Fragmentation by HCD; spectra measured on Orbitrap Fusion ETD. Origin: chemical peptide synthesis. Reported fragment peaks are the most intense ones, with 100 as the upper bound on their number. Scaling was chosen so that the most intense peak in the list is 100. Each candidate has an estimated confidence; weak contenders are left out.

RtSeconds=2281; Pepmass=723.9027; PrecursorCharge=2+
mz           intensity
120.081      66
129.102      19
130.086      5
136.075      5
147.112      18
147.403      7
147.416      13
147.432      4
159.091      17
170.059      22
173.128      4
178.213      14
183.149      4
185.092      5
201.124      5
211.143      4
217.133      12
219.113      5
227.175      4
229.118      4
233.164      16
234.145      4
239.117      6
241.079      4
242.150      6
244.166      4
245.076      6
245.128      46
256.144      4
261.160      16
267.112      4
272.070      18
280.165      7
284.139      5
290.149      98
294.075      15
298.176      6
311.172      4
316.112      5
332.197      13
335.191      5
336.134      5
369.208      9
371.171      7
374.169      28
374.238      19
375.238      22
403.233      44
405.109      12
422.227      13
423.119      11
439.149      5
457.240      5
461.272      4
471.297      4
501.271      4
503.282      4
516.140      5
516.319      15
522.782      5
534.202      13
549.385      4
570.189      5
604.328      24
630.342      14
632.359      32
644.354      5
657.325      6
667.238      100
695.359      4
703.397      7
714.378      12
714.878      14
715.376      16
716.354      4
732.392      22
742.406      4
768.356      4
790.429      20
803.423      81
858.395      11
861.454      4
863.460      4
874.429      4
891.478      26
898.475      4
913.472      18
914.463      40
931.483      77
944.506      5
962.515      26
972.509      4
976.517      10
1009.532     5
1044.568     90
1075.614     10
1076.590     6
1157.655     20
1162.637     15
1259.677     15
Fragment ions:
147.112  y1 +K
374.238  y3 +NI
503.282  y4 +E
604.328  y5 +T
732.392  y6 +Q
803.423  y7 +A
931.483  y8 +Q
1044.568  y9 +L
522.782  y9^2
1157.655  y10 +L
290.149  b3 +AAF
403.233  b4 +L
516.319  b5 +L
944.506  b9
129.102  y1-H2O
130.086  y1-NH3
714.378  y6-H2O
913.472  y8-H2O
914.463  y8-NH3
457.240  y8-H2O^2
375.238  a4
715.376  prec-NH3^2
219.113  int AF
227.175  int LL
233.164  int FL-CO
242.150  int LQ
261.160  int FL
332.197  int AFL
120.081  F immonium
Best candidate: AAFLLQAQTENIK, 99%
Formula: C65H107N17O20
Calculated mass: 1445.7878 Da
Precursor mass error: +2.1 ppm
Peptide ends: one end was not made by the enzyme